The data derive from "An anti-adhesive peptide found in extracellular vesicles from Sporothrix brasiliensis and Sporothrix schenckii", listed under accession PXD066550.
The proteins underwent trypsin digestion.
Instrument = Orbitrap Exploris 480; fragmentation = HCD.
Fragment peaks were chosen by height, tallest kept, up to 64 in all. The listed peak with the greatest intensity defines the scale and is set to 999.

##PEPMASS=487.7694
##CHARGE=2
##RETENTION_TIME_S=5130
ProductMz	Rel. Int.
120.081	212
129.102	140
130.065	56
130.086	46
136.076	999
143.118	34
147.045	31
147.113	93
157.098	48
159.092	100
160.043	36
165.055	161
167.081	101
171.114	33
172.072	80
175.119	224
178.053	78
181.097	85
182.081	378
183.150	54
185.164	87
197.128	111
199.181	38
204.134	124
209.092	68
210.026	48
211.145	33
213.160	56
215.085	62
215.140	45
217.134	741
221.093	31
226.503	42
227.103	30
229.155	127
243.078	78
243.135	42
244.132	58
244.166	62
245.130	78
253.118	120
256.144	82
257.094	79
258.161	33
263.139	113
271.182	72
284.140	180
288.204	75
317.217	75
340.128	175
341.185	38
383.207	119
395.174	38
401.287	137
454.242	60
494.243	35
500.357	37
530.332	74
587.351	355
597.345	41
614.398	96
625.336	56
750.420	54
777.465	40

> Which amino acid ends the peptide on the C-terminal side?
Arginine (R)

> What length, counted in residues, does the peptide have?
It has 8 residues.

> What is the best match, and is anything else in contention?
[-17.0265]-QLYGELLR
Confidence in the match: firm, 99%

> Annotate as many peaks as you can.
136.076 (immonium Y); 175.119 (y(1)); 197.128 (a(2)); 288.204 (y(2)); 401.287 (y(3)); 530.332 (y(4)); 587.351 (y(5)); 750.420 (y(6))

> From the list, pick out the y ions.
y1, y2, y3, y4, y5 and y6.

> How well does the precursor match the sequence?
The deviation from the calculated m/z of 487.7689 is +1.0 ppm.

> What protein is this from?
Fatty acid synthase subunit alpha (FAS1_1, A0ABP0B1I3, Sporothrix eucalyptigena), residues 566 to 573; it is shared, with other genes numbering 2.

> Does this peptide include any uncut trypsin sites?
There are none.